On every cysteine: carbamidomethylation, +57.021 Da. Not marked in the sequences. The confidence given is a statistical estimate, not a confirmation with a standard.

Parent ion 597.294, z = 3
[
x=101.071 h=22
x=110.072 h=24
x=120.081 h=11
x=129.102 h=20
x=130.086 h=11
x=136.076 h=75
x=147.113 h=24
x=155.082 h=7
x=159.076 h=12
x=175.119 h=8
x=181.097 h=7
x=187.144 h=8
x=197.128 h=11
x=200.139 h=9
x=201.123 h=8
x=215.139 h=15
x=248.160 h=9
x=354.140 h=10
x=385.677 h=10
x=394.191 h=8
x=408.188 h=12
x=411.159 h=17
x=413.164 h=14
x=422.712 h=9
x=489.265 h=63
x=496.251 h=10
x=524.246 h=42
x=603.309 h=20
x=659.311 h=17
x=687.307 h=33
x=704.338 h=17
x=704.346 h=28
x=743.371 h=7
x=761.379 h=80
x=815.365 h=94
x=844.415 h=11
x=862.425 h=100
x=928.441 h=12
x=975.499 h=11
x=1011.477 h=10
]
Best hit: TDHGIYQITGTNPSGTK (99%)
PTMs: none
Formula: C76H120N22O28
Bond coverage: 12 of 16
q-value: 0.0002
Protein match: Titin isoform X1 (ttn.1, A0AC58GHJ4)
Residues: 9448-9464
Peak labels: Q immonium 101.071 | H immonium 110.072 | y1-18 129.102 | y1-17 130.086 | Y immonium 136.076 | y1 147.113 | int(TG) 159.076 | int(IT-28) 187.144 | int(IT-18) 197.128 | int(IT) 215.139 | y2 248.160 | b3 354.140 | b7(2+) 408.188 | b4 411.159 | y9-18(2+) 422.712 | y5 489.265 | a5 496.251 | b5 524.246 | y6 603.309 | a6 659.311 | b6 687.307 | y7 704.346 | y8-18 743.371 | y8 761.379 | b7 815.365 | y9-18 844.415 | y9 862.425 | b8 928.441 | y10 975.499 | b9-18 1011.477

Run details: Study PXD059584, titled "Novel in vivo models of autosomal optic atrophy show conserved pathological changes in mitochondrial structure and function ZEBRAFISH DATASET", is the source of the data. Sample species: Danio rerio. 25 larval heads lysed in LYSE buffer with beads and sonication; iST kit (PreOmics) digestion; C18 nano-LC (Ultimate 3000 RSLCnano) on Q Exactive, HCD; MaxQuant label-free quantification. Sample conditions: material: larval heads. The proteins underwent trypsin digestion. Note that the instrument was Q Exactive. Charge deconvolution was applied to those fragments whose charge was readable.